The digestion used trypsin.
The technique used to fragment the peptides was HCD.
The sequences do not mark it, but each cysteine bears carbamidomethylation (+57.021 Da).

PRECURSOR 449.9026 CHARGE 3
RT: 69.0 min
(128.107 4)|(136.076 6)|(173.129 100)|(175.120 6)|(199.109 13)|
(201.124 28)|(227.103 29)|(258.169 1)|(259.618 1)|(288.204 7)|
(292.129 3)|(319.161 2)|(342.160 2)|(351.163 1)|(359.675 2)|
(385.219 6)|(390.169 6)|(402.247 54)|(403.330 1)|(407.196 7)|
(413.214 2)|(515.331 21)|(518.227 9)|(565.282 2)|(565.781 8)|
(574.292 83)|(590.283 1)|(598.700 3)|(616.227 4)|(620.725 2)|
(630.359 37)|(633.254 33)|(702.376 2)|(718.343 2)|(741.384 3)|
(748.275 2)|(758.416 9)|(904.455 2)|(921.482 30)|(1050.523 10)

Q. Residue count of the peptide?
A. The peptide has 11 residues.

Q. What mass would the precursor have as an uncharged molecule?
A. 1346.686 Da, i.e. (m/z − 1.00728) × 3.

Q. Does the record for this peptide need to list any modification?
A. None to report.

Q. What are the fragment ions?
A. 175.120 (y1 +R) | 288.204 (y2 +L) | 402.247 (y3 +N) | 515.331 (y4 +I) | 258.169 (y4++) | 630.359 (y5 +D) | 758.416 (y6 +Q) | 921.482 (y7 +Y) | 1050.523 (y8 +E) | 574.292 (y9++ +P) | 201.124 (b2 +SI) | 590.283 (b5 +PEY) | 718.343 (b6 +Q) | 385.219 (y3-NH3) | 741.384 (y6-NH3) | 904.455 (y7-NH3) | 565.282 (y9-H2O++) | 565.781 (y9-NH3++) | 173.129 (a2) | 199.109 (PE-CO internal) | 227.103 (PE internal) | 292.129 (YQ internal) | 390.169 (PEY internal) | 518.227 (PEYQ internal) | 633.254 (PEYQD internal) | 136.076 (imm. Y)

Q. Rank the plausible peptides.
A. {"SIPEYQDINLR": "99%"}

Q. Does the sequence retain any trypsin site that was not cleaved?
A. It has none.

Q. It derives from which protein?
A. Biotin--protein ligase (HLCS, P50747), residues 555 to 565.